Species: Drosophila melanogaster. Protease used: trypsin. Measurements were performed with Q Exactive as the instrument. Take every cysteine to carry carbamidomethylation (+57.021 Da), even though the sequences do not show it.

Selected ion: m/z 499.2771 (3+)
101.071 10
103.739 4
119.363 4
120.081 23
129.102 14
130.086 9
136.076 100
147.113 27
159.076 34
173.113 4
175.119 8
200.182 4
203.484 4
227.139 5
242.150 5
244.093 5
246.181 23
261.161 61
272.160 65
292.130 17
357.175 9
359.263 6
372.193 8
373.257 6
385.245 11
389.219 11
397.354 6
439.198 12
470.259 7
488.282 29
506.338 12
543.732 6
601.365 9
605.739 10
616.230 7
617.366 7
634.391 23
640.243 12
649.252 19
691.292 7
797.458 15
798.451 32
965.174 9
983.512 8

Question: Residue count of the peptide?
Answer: Residue count: 13.

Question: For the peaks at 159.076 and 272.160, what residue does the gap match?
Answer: Here the gap is 113.084, a match for leucine or isoleucine (L/I) with its residue mass of 113.084.

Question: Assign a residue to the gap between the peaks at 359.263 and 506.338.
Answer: The difference is 147.075, which corresponds to phenylalanine (F), residue mass 147.068.

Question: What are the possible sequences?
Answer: SALLQDAYQFIVK
Probability correct: 0.99
Other contenders: n/a

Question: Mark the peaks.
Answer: Y immonium at 136.076, b3 at 272.160, int FI at 261.161, b2 at 159.076, y1 at 147.113, y5 at 634.391, F immonium at 120.081, y2 at 246.181, int YQ at 292.130, y6 at 797.458, y1-H2O at 129.102, y4 at 506.338, int YQF at 439.198, b4 at 385.245, int QFI at 389.219, Q immonium at 101.071, int LQD at 357.175, y1-NH3 at 130.086, y8 at 983.512, y5-NH3 at 617.366, int LLQD at 470.259, y3 at 359.263, int LQ at 242.150, int QD at 244.093

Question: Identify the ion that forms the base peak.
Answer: Ion Y immonium is the peak at m/z 136.076: the immonium ion of tyrosine.

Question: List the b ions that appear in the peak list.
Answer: b2, b3 and b4.

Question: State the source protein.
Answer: Dynein, axonemal, heavy chain 3, isoform D (Dnah3, Q9VZ77), residues 409 to 421.

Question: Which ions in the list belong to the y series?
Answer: y1, y2, y3, y4, y5, y6 and y8.